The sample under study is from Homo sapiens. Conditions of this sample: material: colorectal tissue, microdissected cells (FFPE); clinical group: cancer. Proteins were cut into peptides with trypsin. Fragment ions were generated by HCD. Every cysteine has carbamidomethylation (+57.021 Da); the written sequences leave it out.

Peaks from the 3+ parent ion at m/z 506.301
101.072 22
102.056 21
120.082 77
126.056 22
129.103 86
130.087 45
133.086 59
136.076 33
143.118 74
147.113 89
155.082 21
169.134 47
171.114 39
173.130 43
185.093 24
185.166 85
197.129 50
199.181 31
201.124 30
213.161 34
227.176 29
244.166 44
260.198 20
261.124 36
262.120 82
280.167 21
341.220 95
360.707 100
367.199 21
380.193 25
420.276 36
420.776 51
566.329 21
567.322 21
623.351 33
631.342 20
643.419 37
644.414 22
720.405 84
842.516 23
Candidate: VLPSISLSPGPQPPK (prob. 99%)
PTMs: none
Formula: C70H117N17O20
Calculated monoisotopic mass: 1515.8661 Da
Explained intensity: 46%
Organism: Homo sapiens
Precursor neutral mass: 1515.881 Da
Order taken from the database: V1-L2, P3-S8, P11-Q12
Interpreted peaks: y_7++ 360.707, y_3 341.220, y_1 147.113, y_1-H2O 129.103, a_2 185.166, y_7 720.405, y_1-NH3 130.087, y_2 244.166, y_3++ 171.114, b_2 213.161, y_6 623.351, internal PGPQ 380.193, immonium Q 101.072, y_5 566.329